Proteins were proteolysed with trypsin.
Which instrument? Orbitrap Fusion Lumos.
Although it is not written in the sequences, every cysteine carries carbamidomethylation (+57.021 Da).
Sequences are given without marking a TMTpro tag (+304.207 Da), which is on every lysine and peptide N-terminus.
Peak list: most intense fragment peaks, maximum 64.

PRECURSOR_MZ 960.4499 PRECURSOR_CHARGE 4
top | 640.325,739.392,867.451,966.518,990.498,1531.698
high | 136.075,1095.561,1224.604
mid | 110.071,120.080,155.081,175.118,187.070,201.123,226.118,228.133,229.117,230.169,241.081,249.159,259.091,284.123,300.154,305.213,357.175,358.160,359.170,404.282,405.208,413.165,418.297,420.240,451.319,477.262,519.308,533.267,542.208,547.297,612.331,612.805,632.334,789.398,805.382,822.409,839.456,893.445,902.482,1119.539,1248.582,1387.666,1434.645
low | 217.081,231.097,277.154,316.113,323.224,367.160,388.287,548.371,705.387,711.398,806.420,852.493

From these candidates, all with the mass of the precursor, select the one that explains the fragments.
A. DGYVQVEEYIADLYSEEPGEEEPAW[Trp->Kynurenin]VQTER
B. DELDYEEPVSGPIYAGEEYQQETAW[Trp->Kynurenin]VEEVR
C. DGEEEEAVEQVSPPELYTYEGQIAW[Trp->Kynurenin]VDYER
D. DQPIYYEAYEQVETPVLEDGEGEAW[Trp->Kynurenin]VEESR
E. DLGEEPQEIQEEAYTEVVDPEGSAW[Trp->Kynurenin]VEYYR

Result: A, DGYVQVEEYIADLYSEEPGEEEPAW[Trp->Kynurenin]VQTER. b and y ions matched in the spectrum: 20 for A, 3 for B, 3 for C, 2 for D and 2 for E.

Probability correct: 0.90
Ion assignments:
m/z 867.45: b5
m/z 990.50: y8
m/z 739.39: b4
m/z 640.33: b3
m/z 1531.70: y13
m/z 966.52: b6
m/z 1095.56: b7
m/z 136.08: imm. Y
m/z 1224.60: b8
m/z 259.09: EE internal
m/z 1119.54: y9
m/z 1248.58: y10
m/z 305.21: tag ion
m/z 175.12: y1
m/z 822.41: y6
m/z 284.12: EPG internal
m/z 229.12: VE internal
m/z 632.33: y5
m/z 542.21: PGEEE internal
m/z 1387.67: b9
m/z 533.27: y4
m/z 413.17: EEPG internal
m/z 300.15: IAD internal
m/z 228.13: VQ internal
m/z 612.33: a3
m/z 1434.65: y12
m/z 420.24: b1
m/z 359.17: PAW[Trp->Kynurenin] internal
m/z 241.08: EE-H2O internal
m/z 249.16: YI-CO internal
m/z 893.45: y7
m/z 477.26: b2
m/z 805.38: y6-NH3
m/z 358.16: VEE internal
m/z 155.08: PG internal
m/z 187.07: AD internal
m/z 357.18: QVE internal
m/z 405.21: y3
m/z 201.12: VE-CO internal
m/z 839.46: a5
m/z 217.08: SE internal
m/z 231.10: TE internal
m/z 277.15: YI internal
m/z 316.11: GEE internal
m/z 711.40: a4